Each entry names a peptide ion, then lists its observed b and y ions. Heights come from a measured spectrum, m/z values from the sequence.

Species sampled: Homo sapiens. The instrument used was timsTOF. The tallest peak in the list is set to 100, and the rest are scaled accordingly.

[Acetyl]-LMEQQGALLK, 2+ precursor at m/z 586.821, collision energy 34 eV
260.197 58 y2
373.281 51 y3
501.340 46 y5
672.302 72 b5
729.324 100 b6
757.457 24 y7
800.361 46 b7
886.499 19 y8
913.445 96 b8

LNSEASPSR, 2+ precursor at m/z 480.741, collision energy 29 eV
446.236 35 y4
517.273 39 y5
646.315 45 y6
699.331 20 b7
733.348 40 y7
847.390 100 y8

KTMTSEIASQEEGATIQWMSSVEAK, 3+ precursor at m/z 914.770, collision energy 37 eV
347.193 82 y3
446.261 37 y4
462.238 63 b4
533.255 100 y9++
533.293 32 y5
549.270 15 b5
589.797 40 y10++
603.787 35 b11++
620.325 68 y6
640.321 63 y11++
668.308 73 b12++
675.840 75 y12++
678.313 46 b6
696.819 30 b13++
732.338 62 b14++
751.365 51 y7
782.862 26 b15++
791.397 8 b7
862.434 25 b8
903.433 46 b17++
937.445 16 y8
940.938 22 y17++
976.457 99 y18++
996.473 40 b18++
1065.503 39 y9
1077.525 30 b10
1178.587 35 y10
1198.559 81 b22++
1279.635 29 y11
1407.694 34 y13
1463.668 30 b14

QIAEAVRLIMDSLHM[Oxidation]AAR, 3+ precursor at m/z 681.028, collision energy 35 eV
401.205 87 y7++
612.335 57 b6
715.374 55 y12++
764.908 58 y13++
789.427 64 b14++
801.404 78 y7
864.948 100 y15++
957.008 57 y17++
1599.846 30 y14

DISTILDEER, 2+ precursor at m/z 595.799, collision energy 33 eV
548.231 36 y4
661.315 100 y5
774.399 88 y6
875.447 51 y7
962.479 73 y8

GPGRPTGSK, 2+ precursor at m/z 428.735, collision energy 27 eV
291.166 37 y3
368.204 47 b4
392.214 60 y4
465.257 64 b5
566.305 6 b6
623.326 92 b7
702.389 39 y7
710.358 100 b8
799.442 34 y8

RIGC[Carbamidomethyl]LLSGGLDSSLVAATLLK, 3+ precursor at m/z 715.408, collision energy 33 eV
373.281 35 y3
457.747 39 b9++
474.329 28 y4
487.245 40 b4
514.289 45 b10++
545.366 32 y5
559.327 34 y11++
571.803 60 b11++
600.329 44 b5
615.319 63 b12++
615.869 23 y12++
616.403 100 y6
644.380 21 y13++
713.413 47 b6
715.377 24 b14++
715.471 60 y7
716.406 37 y15++
800.430 11 b16++
800.445 25 b7
828.555 18 y8
857.466 14 b8
914.488 35 b9
915.587 19 y9
1002.619 28 y10
1027.572 40 b10
1117.646 39 y11
1142.599 48 b11
1230.730 11 y12

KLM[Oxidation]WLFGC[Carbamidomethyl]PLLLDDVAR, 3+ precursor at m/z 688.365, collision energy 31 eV
389.222 72 b3
418.230 66 b6++
460.251 24 y4
506.295 46 y9++
526.756 38 b8++
575.278 78 y5
575.283 65 b9++
575.301 31 b4
631.825 79 b10++
688.356 63 y12++
688.362 42 y6
688.367 72 b11++
688.385 19 b5
801.446 58 y7
835.453 47 b6
892.475 100 b7
914.531 30 y8
1011.583 7 y9
1052.506 49 b8

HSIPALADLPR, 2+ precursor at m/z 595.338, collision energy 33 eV
338.182 39 b3
385.256 71 y3
500.283 20 y4
571.320 47 y5
619.356 63 b6
684.404 61 y6
755.441 50 y7
805.420 50 b8
852.494 100 y8
965.578 70 y9
1015.557 17 b10
1052.610 84 y10